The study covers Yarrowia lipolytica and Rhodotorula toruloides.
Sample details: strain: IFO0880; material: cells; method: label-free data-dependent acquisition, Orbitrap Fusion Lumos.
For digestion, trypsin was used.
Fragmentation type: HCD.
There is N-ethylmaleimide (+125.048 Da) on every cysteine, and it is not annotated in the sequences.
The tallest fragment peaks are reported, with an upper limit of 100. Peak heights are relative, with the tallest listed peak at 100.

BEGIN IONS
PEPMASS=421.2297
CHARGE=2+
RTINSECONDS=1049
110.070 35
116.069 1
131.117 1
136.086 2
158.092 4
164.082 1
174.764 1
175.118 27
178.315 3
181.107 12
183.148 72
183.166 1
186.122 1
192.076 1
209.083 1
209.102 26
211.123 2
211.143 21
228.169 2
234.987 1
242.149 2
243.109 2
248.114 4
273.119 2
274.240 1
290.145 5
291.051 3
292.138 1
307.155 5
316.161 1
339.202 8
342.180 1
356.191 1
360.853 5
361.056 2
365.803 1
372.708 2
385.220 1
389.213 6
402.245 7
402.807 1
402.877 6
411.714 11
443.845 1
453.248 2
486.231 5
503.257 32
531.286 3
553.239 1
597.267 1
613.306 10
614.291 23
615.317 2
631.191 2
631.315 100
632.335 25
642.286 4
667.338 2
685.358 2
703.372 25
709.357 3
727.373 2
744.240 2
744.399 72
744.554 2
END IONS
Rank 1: PLQNVDR [0.99]
Chemical formula: C35H60N12O12; Monoisotopic mass: 840.4454 Da; Mass error: -0.6 ppm; Matched intensity: 66%; Backbone bonds with an ion: 6 of 6; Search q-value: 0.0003; Order not shown by the fragments: none
Ions assigned:
mz,ion
158.092,y1-NH3+
175.118,y1+
183.148,a2+
211.143,b2+
242.149,int. LQ
243.109,int. QN
273.119,y2-NH3+
290.145,y2+
307.155,y5-H2O++
316.161,y5++
339.202,b3+
356.191,int. LQN
372.708,y6++
389.213,y3+
453.248,b4+
486.231,y4-NH3+
503.257,y4+
613.306,y5-H2O+
614.291,y5-NH3+
631.315,y5+
667.338,b6+
727.373,y6-NH3+
744.399,y6+